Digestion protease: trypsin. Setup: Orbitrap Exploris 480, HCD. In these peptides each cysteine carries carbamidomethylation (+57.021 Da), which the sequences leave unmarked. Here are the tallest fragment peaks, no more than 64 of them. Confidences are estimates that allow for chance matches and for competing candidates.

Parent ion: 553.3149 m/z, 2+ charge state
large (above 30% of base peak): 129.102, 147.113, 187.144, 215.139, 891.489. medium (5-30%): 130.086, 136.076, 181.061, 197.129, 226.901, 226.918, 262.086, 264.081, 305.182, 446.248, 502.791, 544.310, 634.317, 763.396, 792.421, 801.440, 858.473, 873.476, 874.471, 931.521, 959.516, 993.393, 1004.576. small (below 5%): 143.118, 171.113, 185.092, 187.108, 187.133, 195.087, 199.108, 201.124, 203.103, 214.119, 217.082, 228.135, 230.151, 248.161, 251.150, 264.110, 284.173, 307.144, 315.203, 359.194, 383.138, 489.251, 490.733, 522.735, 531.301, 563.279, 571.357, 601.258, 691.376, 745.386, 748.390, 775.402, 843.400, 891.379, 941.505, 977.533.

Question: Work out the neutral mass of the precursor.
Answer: (m/z − 1.00728) × 2 = 1104.615 Da.

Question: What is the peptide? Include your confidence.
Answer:
1) TLVTRTQ[Deamidated]GTK, 98%

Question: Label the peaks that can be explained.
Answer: y1-H2O at 129.102, y1-NH3 at 130.086, y1 at 147.113, a2 at 187.144, b2-H2O at 197.129, VT internal at 201.124, b2 at 215.139, y2-H2O at 230.151, y2 at 248.161, y3 at 305.182, y8++ at 446.248, y9++ at 502.791, p-H2O++ at 544.310, b5 at 571.357, y6 at 691.376, y7-NH3 at 775.402, y7 at 792.421, b7 at 801.440, b8 at 858.473, y8-H2O at 873.476, y8-NH3 at 874.471, y8 at 891.489, a9 at 931.521, b9-H2O at 941.505, b9 at 959.516, y9 at 1004.576

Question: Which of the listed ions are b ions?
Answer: b2, b5, b7, b8 and b9.

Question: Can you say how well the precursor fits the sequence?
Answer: The expected m/z is 553.3142, making the error +1.2 ppm.

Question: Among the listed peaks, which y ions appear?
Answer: y1, y2, y3, y6, y7, y8 and y9.